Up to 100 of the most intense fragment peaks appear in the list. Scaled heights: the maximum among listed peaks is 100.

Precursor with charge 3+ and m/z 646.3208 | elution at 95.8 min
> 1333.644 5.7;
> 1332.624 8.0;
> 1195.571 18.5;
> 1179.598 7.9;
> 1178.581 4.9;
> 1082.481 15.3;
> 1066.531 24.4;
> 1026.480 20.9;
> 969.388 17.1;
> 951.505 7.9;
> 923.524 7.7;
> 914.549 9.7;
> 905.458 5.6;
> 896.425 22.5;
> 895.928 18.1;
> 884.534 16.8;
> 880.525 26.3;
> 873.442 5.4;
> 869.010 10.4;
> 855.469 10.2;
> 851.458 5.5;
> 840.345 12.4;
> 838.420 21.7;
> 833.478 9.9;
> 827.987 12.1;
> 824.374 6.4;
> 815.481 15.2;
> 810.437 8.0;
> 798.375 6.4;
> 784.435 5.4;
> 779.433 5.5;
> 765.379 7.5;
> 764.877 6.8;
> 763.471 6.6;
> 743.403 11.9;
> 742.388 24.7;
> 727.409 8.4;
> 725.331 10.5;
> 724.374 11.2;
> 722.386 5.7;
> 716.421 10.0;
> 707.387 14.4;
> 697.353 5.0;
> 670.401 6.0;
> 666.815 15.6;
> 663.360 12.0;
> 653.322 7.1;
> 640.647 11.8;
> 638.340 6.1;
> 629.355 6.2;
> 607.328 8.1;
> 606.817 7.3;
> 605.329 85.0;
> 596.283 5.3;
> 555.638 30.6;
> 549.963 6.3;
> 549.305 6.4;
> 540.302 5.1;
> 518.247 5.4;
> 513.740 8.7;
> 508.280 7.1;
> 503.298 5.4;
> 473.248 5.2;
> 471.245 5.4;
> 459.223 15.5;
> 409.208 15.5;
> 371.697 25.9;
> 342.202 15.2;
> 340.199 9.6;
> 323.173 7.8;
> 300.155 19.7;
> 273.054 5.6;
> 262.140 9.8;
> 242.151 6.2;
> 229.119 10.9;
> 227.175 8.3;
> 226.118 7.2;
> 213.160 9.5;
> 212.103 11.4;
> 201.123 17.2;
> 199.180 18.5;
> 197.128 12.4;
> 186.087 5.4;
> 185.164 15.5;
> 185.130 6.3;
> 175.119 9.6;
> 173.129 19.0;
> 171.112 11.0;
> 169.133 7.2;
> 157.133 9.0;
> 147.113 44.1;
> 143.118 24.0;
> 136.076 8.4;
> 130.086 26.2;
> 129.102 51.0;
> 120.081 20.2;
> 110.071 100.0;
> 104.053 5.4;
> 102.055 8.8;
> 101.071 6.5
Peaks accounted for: 110.071 is Imm-H | 605.329 is y5 | 129.102 is y1-H2O | 147.113 is y1 | 555.638 is y14+++ | 130.086 is y1-NH3 | 371.697 is y6++ | 742.388 is y6 | 896.425 is b15++ M+1 | 838.420 is b14++ | 120.081 is Imm-F | 1195.571 is b10 | 199.180 is LL-CO internal | 895.928 is b15++ | 201.123 is LD-CO internal | 969.388 is b8 | 666.815 is b11++ | 459.223 is PVFD internal | 409.208 is y3 | 1082.481 is b9 | 840.345 is b7 | 197.128 is PV internal | 663.360 is y11++ | 640.647 is p-NH3+++ | 212.103 is PN internal | 724.374 is y6-H2O | 229.119 is LD internal | 725.331 is b6 | 855.469 is y7 | 262.140 is y2 | 340.199 is PNK internal | 102.055 is Imm-E | 727.409 is y12++ | 227.175 is LL internal | 1332.624 is b11 | 765.379 is b13++ M+1 | 606.817 is y10++ | 169.133 is PV-CO internal | 508.280 is y4 | 764.877 is b13++ | 549.305 is y9++ | 273.054 is b2 | 784.435 is y13++ | 471.245 is LDEL internal | 540.302 is y9-H2O++ | 697.353 is PNKLDE internal
Likeliest peptide: C(+39.99)EPNKLDELLHPVFDK
P(correct): 0.75

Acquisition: Peptides were produced with trypsin as the protease. Instrument used: Orbitrap Exploris 480. Fragmentation used: HCD.